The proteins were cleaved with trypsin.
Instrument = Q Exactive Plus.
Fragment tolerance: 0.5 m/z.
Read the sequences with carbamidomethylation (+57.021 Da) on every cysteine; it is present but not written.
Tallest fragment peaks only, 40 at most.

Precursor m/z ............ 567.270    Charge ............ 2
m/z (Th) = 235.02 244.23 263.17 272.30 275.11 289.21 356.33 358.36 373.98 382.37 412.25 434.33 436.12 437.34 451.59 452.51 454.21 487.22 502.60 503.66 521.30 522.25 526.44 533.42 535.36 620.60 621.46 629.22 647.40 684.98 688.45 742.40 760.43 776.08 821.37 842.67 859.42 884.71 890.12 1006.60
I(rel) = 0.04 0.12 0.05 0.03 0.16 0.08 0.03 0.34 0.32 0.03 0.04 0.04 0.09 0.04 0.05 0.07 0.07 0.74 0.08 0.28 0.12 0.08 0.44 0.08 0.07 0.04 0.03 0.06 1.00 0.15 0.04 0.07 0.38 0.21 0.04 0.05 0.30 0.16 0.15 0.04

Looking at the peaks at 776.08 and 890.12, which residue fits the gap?
Measured gap 114.04 versus residue mass 114.04: a match to asparagine (N).

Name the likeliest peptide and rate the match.
[Formyl]-VM[Oxidation]VICENPK (85%)

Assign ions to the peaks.
y2 = 244.23; b2 = 275.11; b3-18 = 356.33; y3 = 358.36; b3 = 373.98; y4 = 487.22; y8^2 = 503.66; y5 = 647.40; y6-18 = 742.40; y6 = 760.43; b6 = 776.08; y7 = 859.42; b7 = 890.12; y8 = 1006.60

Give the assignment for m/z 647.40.
m/z 647.40 = y5; the last 5 residues (CENPK), charge 1+.

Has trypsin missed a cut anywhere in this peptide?
The peptide contains none.

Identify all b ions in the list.
b2, b3, b6 and b7.

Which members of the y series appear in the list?
y2, y3, y4, y5, y6, y7 and y8.